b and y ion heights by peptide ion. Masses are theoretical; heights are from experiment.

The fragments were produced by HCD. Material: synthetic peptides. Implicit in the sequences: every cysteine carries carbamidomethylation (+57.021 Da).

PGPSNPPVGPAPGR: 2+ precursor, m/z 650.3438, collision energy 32
155.08 6 b2
175.12 1 y1
329.19 7 y3
339.17 7 b4
375.72 2 y8 2+
424.24 32 y9 2+
453.21 14 b5
481.26 2 y10 2+
497.28 6 y5
550.26 3 b6
554.30 15 y6
573.31 11 y12 2+
601.82 5 y13 2+
653.37 3 y7
746.38 2 b8
750.43 33 y8
803.40 1 b9
847.48 100 y9
961.52 11 y10
971.49 2 b11
1048.55 6 y11
1145.61 2 y12
1202.63 4 y13

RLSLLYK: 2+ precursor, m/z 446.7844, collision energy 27
147.11 43 y1
310.18 35 y2
357.22 2 b3
423.26 4 y3
470.31 28 b4
583.39 100 b5
623.38 1 y5
736.46 1 y6
746.46 56 b6

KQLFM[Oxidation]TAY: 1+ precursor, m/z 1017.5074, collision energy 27
354.17 5 y3
370.24 27 b3
501.20 10 y4
517.31 50 b4
648.27 10 y5
664.35 32 b5
761.35 9 y6
765.40 33 b6
836.43 100 b7
889.41 7 y7

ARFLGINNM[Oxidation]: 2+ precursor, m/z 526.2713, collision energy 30
166.05 56 y1
228.15 13 b2
280.10 48 y2
329.71 4 b6 2+
375.21 12 b3
386.73 5 b7 2+
394.14 28 y3
443.75 3 b8 2+
488.30 62 b4
545.32 48 b5
564.24 6 y5
658.40 100 b6
772.45 81 b7
886.49 41 b8

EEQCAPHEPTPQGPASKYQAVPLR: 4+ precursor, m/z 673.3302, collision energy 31
175.12 18 y1
259.09 13 b2
385.26 60 y3
410.57 14 y11 3+
484.32 18 y4
487.79 7 y8 2+
504.62 50 y14 3+
531.31 14 y9 2+
555.36 35 y5
566.83 6 y10 2+
615.35 51 y11 2+
643.86 93 y12 2+
659.35 17 y18 3+
683.42 30 y6
691.70 31 y19 3+
707.89 21 y13 2+
715.38 8 y20 3+
756.42 100 y14 2+
768.72 15 y21 3+
806.94 7 y15 2+
811.41 10 y22 3+
846.48 60 y7
855.47 38 y16 2+
919.99 9 y17 2+
974.58 9 y8
981.37 5 b8
988.52 6 y18 2+
1037.05 5 y19 2+
1061.61 12 y9
1132.65 3 y10
1179.47 5 b10
1229.70 8 y11
1286.72 14 y12

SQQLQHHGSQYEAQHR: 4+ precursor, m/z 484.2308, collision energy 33
156.59 5 y2 2+
175.12 33 y1
216.10 56 b2
220.62 2 y3 2+
256.14 15 y4 2+
312.18 35 y2
320.66 4 y5 2+
335.16 2 b9 3+
344.16 10 b3
402.19 11 y6 2+
404.86 8 y10 3+
432.20 2 b11 3+
440.24 41 y3
450.54 8 y11 3+
458.72 12 b8 2+
466.22 3 y7 2+
475.22 2 b12 3+
493.23 6 y12 3+
502.24 4 b9 2+
509.74 5 y8 2+
511.27 100 y4
530.92 16 y13 3+
538.25 14 y9 2+
566.27 35 b10 2+
573.61 6 y14 3+
587.27 3 b15 3+
606.78 35 y10 2+
616.29 1 y15 3+
640.32 59 y5
647.80 10 b11 2+
675.31 21 y11 2+
712.32 8 b12 2+
739.34 6 y12 2+
747.84 3 b13 2+
795.88 6 y13 2+
803.38 38 y6
916.44 3 b8
931.44 5 y7
1018.47 6 y8
1075.49 13 y9
1212.55 2 y10

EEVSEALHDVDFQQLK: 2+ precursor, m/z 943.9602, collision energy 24
147.11 20 y1
259.09 25 b2
260.20 29 y2
358.16 12 b3
388.26 20 y3
445.19 5 b4
516.31 12 y4
565.29 9 y9 2+
574.24 7 b5
612.77 2 b11 2+
621.83 7 y10 2+
645.27 30 b6
657.35 14 y11 2+
663.38 65 y5
686.31 2 b12 2+
721.87 14 y12 2+
750.34 11 b13 2+
758.36 16 b7
765.38 38 y13 2+
778.41 27 y6
814.37 22 b14 2+
814.92 31 y14 2+
870.91 11 b15 2+
877.48 22 y7
879.44 7 y15 2+
895.42 30 b8
992.50 54 y8
1010.44 20 b9
1109.51 18 b10
1129.56 100 y9
1224.54 43 b11
1242.65 34 y10
1313.68 27 y11
1371.61 13 b12
1442.73 6 y12
1499.66 16 b13
1529.76 10 y13
1627.72 15 b14
1740.81 9 b15